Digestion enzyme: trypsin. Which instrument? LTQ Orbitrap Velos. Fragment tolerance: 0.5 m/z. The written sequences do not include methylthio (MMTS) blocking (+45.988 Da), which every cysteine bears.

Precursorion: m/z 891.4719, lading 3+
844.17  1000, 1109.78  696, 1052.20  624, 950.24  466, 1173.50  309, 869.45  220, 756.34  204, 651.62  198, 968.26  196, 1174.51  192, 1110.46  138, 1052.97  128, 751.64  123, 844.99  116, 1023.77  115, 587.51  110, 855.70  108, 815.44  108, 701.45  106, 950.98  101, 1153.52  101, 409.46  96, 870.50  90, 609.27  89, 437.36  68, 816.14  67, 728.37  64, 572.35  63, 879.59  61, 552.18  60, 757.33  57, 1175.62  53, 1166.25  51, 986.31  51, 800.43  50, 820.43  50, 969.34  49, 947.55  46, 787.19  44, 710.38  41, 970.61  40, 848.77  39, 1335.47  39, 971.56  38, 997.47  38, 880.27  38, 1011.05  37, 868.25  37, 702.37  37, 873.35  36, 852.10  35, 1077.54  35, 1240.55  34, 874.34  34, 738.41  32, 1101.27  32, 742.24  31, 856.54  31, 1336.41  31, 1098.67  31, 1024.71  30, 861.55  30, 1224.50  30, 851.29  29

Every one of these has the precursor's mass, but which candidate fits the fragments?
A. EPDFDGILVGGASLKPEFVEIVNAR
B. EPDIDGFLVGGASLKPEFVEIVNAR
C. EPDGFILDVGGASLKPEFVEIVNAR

B

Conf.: very strong, 99%
Labelled peaks:
572.35  y5
701.45  y6
800.43  y7
947.55  y8
1173.50  y10
587.51  y10^2
651.62  y11^2
751.64  y13^2
787.19  y14^2
815.44  y15^2
844.17  y16^2
950.24  y18^2
1023.77  y19^2
1052.20  y20^2
1109.78  y21^2
1166.25  y22^2
552.18  b5-18
609.27  b6-18
756.34  b7-18
869.45  b8-18
1153.52  b12-18
702.37  y6 iso1
757.33  b7-18 iso1
870.50  b8-18 iso1
1174.51  y10 iso1